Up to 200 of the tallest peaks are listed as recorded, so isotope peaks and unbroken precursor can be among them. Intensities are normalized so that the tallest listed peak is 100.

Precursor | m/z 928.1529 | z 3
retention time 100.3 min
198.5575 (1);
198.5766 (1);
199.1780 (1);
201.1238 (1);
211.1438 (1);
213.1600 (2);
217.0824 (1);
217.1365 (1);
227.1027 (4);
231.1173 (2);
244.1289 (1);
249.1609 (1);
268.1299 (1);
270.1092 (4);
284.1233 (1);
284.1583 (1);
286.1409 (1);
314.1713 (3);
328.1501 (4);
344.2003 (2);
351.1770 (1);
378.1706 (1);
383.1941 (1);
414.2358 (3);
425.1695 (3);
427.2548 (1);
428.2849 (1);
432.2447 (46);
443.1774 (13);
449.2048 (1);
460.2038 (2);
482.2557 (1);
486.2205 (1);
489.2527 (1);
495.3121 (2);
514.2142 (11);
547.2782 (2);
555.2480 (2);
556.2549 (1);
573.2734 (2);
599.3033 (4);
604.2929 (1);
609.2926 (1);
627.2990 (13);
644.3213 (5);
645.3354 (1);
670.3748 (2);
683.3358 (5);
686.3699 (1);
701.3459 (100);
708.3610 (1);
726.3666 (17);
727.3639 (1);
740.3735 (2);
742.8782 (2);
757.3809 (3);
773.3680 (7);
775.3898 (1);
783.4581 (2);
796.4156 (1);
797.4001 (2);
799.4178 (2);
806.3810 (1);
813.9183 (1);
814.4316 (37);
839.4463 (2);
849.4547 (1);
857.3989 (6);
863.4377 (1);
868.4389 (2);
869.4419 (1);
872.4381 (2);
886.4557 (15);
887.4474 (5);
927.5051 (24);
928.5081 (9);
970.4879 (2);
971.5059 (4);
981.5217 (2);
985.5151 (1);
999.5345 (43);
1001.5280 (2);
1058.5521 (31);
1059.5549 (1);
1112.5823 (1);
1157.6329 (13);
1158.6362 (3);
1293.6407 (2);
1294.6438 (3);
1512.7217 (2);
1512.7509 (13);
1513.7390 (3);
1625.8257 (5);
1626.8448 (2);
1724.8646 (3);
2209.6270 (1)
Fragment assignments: 432.2447 -> y4; 547.2782 -> y5; 604.2929 -> y6; 701.3459 -> y7; 351.1770 -> y7++; 814.4316 -> y8; 1058.5521 -> y10; 1157.6329 -> y11; 217.0824 -> b2; 460.2038 -> b4; 644.3213 -> b6; 773.3680 -> b7; 886.4557 -> b8; 999.5345 -> b9; 1512.7509 -> b14; 1625.8257 -> b15; 414.2358 -> y4-H2O; 683.3358 -> y7-H2O; 796.4156 -> y8-H2O; 797.4001 -> y8-NH3; 443.1774 -> b4-NH3; 627.2990 -> b6-NH3; 868.4389 -> b8-H2O; 981.5217 -> b9-H2O; 211.1438 -> int. LP; 213.1600 -> int. LV; 227.1027 -> int. PE; 231.1173 -> int. VM; 244.1289 -> int. DK; 268.1299 -> int. PST-H2O; 270.1092 -> int. PGD; 286.1409 -> int. PST; 314.1713 -> int. LAE; 328.1501 -> int. PET; 344.2003 -> int. LVM; 383.1941 -> int. LPGD; 427.2548 -> int. LAEL; 514.2142 -> int. PETDA; 869.4419 -> b8-H2O isotope; 1059.5549 -> y10 isotope; 1158.6362 -> y11 isotope
Plausible peptides:
- SEDKLAELLPETDALVMILPGDPSTK 99%
Molecular formula: C122H204N28O43S
Mass error: +0.4 ppm
Matched intensity: 74%
Bond coverage: 14 of 25
Protein: D-isomer specific 2-hydroxyacid dehydrogenase NAD-binding domain-containing protein (SMACR_09303, A0A8S8ZUD4)
Organism: Sordaria macrospora
Neutral mass: 2781.437 Da
Cleavage: one end was not made by the enzyme
Order not fixed by the main ion series: S1-E2, D3-K4, L5-A6, P10-A14, M17-I18, P23-K26

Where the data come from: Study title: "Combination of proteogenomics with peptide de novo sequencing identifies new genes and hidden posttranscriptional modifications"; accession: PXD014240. Sample origin: Sordaria macrospora. Experimental condition: strain: R19027 (wild type); genotype: wild type; genome: PRJNA391581; material: mycelium; time: 7 days; medium: BMM liquid medium; method: trypsin digestion, pH 8. For digestion, trypsin was used.